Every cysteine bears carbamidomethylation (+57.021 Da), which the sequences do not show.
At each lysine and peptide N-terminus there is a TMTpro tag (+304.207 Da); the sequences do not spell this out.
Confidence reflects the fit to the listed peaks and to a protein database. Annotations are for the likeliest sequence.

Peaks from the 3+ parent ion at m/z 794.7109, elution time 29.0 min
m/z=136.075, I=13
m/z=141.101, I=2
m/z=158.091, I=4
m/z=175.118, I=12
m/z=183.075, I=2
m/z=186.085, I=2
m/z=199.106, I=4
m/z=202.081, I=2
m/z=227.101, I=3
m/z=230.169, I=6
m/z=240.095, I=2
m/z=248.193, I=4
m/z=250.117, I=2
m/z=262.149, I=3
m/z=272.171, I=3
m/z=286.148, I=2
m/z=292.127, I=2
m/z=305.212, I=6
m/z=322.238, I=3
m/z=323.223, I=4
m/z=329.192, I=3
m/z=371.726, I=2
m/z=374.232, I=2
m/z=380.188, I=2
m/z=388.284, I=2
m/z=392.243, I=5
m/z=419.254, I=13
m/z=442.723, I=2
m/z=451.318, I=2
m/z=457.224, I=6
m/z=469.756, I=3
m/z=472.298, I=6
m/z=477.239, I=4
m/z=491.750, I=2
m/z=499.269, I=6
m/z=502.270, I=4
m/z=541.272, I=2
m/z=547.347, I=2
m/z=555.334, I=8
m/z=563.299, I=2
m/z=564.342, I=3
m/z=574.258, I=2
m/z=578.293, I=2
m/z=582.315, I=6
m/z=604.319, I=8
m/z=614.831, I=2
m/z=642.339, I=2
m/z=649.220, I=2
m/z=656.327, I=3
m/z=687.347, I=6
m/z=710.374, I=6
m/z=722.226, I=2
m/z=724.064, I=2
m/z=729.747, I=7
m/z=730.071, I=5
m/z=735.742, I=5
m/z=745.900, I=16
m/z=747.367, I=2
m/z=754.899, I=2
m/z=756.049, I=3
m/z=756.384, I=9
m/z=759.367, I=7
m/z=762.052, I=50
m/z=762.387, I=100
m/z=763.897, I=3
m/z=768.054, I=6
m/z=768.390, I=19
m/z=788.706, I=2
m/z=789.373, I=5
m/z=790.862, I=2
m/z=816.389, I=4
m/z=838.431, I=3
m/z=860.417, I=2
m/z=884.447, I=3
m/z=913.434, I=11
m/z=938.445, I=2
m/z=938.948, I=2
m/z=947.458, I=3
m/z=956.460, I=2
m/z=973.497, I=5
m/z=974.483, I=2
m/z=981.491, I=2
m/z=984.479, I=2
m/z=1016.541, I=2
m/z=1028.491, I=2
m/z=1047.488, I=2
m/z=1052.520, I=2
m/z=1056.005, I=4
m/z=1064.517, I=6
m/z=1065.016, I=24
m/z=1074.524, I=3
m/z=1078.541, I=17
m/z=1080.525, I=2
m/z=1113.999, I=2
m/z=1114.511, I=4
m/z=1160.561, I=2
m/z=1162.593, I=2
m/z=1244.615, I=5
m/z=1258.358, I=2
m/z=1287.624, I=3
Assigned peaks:
175.118	y1 +R
262.149	y2 +S
477.239	y4 +SQ
759.367	y7 +PAN
380.188	y7++
860.417	y8 +T
973.497	y9 +L
1287.624	y12 +QGE
392.243	b1 +S
371.726	b4++ +PPR
158.091	y1-NH3
574.258	y5-NH3
499.269	b7-H3PO4++
563.299	b8-H3PO4++
656.327	b10-H3PO4++
762.052	precursor-H3PO4+++
788.706	precursor-H2O+++
305.212	whole tag
762.387	precursor-H3PO4+++ 13C
Candidate: SPPREGS(+79.97)QGELTPANSQSR (confident, 98%)
Elemental formula: C88[13C]7H158N29[15N]2O38P
Theoretical neutral mass: 2381.1297 Da
Explained intensity: 39%
Backbone bonds with an ion: 9 of 18
Observed mass: 2381.111 Da
Order taken from the database: P2-R4, E5-S7, Q8-E10, P13-N15, S16-Q17

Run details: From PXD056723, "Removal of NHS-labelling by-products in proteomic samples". The study covers Homo sapiens and Bos taurus. Conditions of this sample: strain: Expi293; material: cell line tryptic peptides; treatment: pooled quench conditions; extract: phosphopeptide enriched (Zr IMAC); pooled channels: Tris, hydroxylamine, methylamine quench. Proteolytic enzyme: trypsin. The instrument in this experiment was Orbitrap Ascend; ions were fragmented by HCD.